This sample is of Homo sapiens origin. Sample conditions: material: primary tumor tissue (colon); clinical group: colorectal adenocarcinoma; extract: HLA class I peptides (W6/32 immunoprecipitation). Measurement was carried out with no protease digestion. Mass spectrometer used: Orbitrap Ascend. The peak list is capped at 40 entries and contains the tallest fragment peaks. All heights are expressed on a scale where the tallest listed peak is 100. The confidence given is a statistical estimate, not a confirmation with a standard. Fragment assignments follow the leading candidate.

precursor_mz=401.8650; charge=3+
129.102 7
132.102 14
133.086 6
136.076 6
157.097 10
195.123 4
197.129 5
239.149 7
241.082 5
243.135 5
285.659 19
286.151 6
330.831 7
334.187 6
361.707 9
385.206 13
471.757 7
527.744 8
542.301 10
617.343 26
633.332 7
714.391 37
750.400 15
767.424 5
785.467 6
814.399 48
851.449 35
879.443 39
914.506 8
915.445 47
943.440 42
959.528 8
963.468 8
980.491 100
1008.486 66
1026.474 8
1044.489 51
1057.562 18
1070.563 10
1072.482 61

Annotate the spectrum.
y1 +L (132.102), b2 +RE (286.151), b4++ +QR (285.659), b5++ +P (334.187), b6 +M[Oxidation] (814.399), b7 +E (943.440), b8 +E (1072.482), y2-H2O (243.135), b6-CH4SO (750.400), b7-CH4SO (879.443), b8-CH4SO (1008.486), b8-H2O++ (527.744), a7 (915.445), a8 (1044.489)

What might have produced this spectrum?
- REQRPM[Oxidation]EEL | 0.99

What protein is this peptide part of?
Formin-like protein 1 (FMNL1, O95466), residues 770 to 778.

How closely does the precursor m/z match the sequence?
Theoretical m/z 401.8644; mass error +1.5 ppm.

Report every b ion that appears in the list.
b2, b4, b5, b6, b7 and b8.